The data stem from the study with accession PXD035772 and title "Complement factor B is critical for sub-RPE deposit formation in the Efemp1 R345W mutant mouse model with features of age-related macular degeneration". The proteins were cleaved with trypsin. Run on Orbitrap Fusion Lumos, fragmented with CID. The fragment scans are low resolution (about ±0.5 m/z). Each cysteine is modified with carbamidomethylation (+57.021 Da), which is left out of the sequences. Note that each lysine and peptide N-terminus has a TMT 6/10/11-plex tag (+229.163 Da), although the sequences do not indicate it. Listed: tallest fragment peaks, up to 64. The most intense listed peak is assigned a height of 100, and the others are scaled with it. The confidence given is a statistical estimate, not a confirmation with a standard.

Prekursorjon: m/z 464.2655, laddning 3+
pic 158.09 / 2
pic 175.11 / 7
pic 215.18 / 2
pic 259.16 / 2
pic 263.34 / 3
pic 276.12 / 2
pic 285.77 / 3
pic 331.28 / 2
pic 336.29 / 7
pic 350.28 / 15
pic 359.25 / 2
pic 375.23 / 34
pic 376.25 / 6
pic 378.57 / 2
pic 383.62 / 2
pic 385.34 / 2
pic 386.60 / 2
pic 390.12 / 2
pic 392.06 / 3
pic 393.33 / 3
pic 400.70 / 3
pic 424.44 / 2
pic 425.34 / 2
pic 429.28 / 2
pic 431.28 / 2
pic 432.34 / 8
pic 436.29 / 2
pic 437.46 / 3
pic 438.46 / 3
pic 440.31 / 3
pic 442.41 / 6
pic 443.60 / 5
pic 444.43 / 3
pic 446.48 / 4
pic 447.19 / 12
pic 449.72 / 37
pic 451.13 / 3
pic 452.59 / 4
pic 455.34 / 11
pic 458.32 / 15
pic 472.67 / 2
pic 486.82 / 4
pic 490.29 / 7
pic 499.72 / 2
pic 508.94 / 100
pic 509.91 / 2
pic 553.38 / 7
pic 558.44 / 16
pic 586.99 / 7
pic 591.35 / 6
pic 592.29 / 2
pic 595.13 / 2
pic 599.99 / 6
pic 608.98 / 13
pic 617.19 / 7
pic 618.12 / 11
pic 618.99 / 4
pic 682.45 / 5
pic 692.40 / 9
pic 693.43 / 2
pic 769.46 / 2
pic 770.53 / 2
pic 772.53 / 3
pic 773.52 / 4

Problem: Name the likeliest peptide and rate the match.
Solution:
1. RAIETTDVTR | 0.99

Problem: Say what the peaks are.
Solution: 158.09 (y(1)-NH3); 175.11 (y(1)); 259.16 (y(2)-NH3); 350.28 (b(4)++); 375.23 (y(3)); 376.25 (y(3) isotope); 440.31 (b(2)-NH3); 458.32 (precursor-H2O+++); 490.29 (y(4)); 508.94 (b(7)++); 553.38 (b(3)-NH3); 558.44 (b(8)++); 591.35 (y(5)); 592.29 (y(5) isotope); 608.98 (b(9)++); 682.45 (b(4)-NH3); 692.40 (y(6)); 693.43 (y(6) isotope)

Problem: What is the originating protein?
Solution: Ubiquitin carboxyl-terminal hydrolase 47 (Usp47, Q8BY87), residues 249 to 258.

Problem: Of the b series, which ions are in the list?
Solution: b4, b7, b8 and b9.